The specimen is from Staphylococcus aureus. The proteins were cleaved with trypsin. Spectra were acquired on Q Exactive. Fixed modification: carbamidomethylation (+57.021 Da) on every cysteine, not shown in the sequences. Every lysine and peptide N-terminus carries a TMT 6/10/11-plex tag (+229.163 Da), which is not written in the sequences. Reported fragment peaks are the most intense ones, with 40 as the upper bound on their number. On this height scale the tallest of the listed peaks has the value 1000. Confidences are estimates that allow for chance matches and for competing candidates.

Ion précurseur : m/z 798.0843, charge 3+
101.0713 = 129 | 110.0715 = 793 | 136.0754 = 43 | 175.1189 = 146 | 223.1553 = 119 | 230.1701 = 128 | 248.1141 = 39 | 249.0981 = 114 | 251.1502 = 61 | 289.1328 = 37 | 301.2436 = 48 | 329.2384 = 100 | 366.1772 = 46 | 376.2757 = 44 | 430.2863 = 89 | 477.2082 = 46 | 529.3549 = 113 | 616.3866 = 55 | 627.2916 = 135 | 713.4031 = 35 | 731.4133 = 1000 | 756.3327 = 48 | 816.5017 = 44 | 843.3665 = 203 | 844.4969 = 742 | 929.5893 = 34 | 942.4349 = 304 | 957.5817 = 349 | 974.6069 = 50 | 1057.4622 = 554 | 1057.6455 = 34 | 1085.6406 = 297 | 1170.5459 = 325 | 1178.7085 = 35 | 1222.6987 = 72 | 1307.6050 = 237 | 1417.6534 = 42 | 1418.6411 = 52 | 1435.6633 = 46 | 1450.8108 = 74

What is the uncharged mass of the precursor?
The value is 2391.231 Da, the product of (m/z − 1.00728) and 3.

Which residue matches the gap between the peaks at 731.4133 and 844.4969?
The spacing comes out at 113.0836. That corresponds to leucine or isoleucine (L/I), residue mass 113.0841.

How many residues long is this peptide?
Residues: 19.

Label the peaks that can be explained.
101.07 imm. Q; 110.07 imm. H; 136.08 imm. Y; 175.12 y1+; 223.16 internal HI-CO; 230.17 whole tag; 251.15 internal HI; 289.13 y2-NH3+; 301.24 a1+; 329.24 b1+; 366.18 internal HID; 430.29 b2+; 529.35 b3+; 616.39 b4+; 627.29 y5+; 713.40 b5-H2O+; 731.41 b5+; 756.33 y6+; 816.50 a6+; 843.37 y7+; 844.50 b6+; 929.59 a7+; 942.43 y8+; 957.58 b7+; 1057.46 y9+; 1057.65 a8+; 1085.64 b8+; 1170.55 y10+; 1222.70 b9+; 1307.61 y11+; 1417.65 y12-H2O+; 1418.64 y12-NH3+; 1435.66 y12+; 1450.81 b11+

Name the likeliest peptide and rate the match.
VTVSDLIQHIDVSESYAMR (almost certain, 99%)

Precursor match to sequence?
Since the calculated m/z is 798.0842, the error works out to +0.2 ppm.

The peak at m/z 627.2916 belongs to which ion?
For m/z 627.2916, the assignment is y5+: the last 5 residues (SYAMR), charge 1+.

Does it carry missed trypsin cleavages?
No site was missed.